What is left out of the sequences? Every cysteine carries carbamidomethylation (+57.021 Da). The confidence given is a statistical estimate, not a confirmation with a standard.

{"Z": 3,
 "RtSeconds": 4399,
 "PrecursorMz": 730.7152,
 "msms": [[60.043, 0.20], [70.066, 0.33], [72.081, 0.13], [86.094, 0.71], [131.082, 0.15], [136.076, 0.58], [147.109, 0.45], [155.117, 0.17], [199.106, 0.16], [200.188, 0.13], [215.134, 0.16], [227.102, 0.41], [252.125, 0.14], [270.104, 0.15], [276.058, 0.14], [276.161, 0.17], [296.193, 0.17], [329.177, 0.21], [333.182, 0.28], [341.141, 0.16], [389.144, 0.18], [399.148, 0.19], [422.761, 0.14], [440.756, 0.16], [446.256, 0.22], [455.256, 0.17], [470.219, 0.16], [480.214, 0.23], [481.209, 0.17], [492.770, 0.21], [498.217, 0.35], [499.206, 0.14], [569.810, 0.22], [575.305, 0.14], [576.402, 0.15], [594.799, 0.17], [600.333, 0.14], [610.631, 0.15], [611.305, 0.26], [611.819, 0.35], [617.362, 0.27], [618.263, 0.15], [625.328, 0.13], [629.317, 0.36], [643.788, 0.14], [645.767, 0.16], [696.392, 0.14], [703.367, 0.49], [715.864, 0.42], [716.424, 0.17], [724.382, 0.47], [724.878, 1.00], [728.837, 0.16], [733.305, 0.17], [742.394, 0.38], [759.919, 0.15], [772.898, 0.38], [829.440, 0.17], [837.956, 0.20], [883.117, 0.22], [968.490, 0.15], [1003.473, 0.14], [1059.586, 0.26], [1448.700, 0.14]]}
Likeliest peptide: EGETVLLPEYGGTQVK[Carbamyl]LGEK
Confidence: 0.85
Modified residues: carbamylation on K16 | Monoisotopic mass: 2189.1216 Da | Mass error: +1.0 ppm | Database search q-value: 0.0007 | Protein: Protein groES (L484_010016, W9QG08) | Order taken from the database: E1-V5, P8-E9, G11-Q14, E19-K20
Labelled peaks: 70.066 imm(P), 72.081 imm(V), 86.094 imm(L/I), 136.076 imm(Y), 199.106 int PE-CO, 227.102 int PE, 276.161 y2, 333.182 y3, 399.148 b4-H2O, 446.256 y4, 492.770 y9-H2O++, 498.217 b5-H2O, 600.333 y5-NH3, 611.305 b6-H2O, 611.819 y11++, 617.362 y5, 629.317 b6, 715.864 y13-H2O++, 716.424 y6, 724.382 b7-H2O, 724.878 y13++, 742.394 b7, 772.898 y14-NH3++, 829.440 y15-NH3++, 837.956 y15++, 968.490 b9, 1059.586 y10

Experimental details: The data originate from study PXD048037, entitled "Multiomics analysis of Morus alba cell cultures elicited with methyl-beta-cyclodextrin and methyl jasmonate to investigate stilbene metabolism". The sample analysed here came from Morus alba. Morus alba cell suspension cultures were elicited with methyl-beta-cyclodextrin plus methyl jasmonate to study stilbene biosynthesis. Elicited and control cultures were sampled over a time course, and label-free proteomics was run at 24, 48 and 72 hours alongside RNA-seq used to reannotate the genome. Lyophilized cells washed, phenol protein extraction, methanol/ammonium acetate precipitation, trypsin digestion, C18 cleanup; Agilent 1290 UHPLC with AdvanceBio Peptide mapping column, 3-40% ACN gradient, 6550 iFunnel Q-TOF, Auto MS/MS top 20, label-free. Experimental condition: material: suspension culture cells; extract: total protein, phenol extraction, tryptic digest. The proteins had been digested by trypsin. Acquired on 6550 iFunnel Q-TOF LC/MS with CID.